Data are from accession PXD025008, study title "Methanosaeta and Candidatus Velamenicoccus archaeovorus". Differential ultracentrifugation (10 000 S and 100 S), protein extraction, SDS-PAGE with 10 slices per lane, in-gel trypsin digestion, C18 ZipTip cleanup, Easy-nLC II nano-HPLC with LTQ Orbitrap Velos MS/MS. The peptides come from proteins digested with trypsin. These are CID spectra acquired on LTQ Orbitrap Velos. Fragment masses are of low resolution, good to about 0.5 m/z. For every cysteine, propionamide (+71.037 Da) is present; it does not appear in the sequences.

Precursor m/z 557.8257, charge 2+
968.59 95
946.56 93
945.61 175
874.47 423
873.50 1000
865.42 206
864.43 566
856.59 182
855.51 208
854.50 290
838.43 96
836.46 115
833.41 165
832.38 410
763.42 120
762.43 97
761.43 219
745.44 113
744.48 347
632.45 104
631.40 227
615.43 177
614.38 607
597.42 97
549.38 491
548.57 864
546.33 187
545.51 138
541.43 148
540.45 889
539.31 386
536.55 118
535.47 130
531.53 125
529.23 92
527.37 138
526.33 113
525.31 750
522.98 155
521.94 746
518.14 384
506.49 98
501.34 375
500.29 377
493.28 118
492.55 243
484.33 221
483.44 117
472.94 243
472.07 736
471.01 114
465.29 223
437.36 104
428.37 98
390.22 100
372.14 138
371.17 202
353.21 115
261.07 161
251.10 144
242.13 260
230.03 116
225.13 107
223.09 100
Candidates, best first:
1) LQELIKENK, near certain
Molecular formula: C49H87N13O16
Error: -2.3 ppm
Intensity explained: 32%
Backbone bonds with an ion: 7 of 8
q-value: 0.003
Matched peaks: b2-NH3 (225.13), b2 (242.13), y2 (261.07), b3-H2O (353.21), b3 (371.17), y3 (390.22), y7++ (437.36), b4 (484.33), y4 (518.14), parent-H2O++ (548.57), b5 (597.42), y5 (631.40), y5 isotope (632.45), y6 (744.48), y6 isotope (745.44), b7-H2O (836.46), b7 (854.50), y7 (873.50), y7 isotope (874.47), b8 (968.59)